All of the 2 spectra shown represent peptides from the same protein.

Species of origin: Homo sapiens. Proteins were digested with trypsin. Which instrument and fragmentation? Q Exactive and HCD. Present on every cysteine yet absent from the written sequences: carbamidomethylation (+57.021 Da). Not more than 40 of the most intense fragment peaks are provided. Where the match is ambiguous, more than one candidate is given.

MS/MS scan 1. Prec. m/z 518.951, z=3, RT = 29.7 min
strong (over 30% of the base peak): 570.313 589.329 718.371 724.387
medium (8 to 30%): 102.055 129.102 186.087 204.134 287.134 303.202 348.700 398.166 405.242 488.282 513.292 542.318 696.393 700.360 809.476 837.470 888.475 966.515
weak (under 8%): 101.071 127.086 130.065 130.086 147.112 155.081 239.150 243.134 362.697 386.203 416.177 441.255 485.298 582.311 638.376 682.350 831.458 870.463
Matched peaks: 147.112 y1 +K, 204.134 y2 +G, 303.202 y3 +V, 488.282 y5 +GQ, 589.329 y6 +T, 718.371 y7 +E, 831.458 y8 +L, 888.475 y9 +G, 513.292 b4, 570.313 b5 +G, 724.387 b7 +PG, 362.697 b7 2+, 837.470 b8 +L, 966.515 b9 +E, 129.102 y1-H2O, 130.086 y1-NH3, 700.360 y7-H2O, 870.463 y9-H2O, 239.150 b2-NH3, 485.298 a4, 542.318 a5, 696.393 a7, 809.476 a8, 127.086 internal-GP-CO, 155.081 internal-GP, 186.087 internal-GQ, 243.134 internal-LE, 287.134 internal-TGQ, 386.203 internal-TGQV, 416.177 internal-ETGQ, 101.071 imm Q, 102.055 imm E
Rank 1: VRAWGPGLETGQVGK, very high, 99%

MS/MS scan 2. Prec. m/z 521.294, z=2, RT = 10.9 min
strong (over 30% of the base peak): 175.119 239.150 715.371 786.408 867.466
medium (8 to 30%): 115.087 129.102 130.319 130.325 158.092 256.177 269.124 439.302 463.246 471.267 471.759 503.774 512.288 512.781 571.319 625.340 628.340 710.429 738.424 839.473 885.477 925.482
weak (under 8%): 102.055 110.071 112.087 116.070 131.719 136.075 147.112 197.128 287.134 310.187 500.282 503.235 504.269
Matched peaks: 175.119 y1 +R, 571.319 y5, 628.340 y6 +G, 715.371 y7 +S, 786.408 y8 +A, 471.759 y9 2+ +R, 256.177 b2 +VR, 471.267 b5 +ASG, 625.340 b7 +PG, 738.424 b8 +L, 867.466 b9 +E, 158.092 y1-NH3, 287.134 y2-NH3, 925.482 y9-NH3, 463.246 y9-NH3 2+, 239.150 b2-NH3, 310.187 b3-NH3, 710.429 a8, 839.473 a9, 512.288 parent-H2O 2+, 512.781 parent-NH3 2+, 102.055 imm E, 112.087 imm R-NH3
Rank 1: VRASGPGLER, very high, 99%

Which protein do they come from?
Filamin-C (FLNC, Q14315).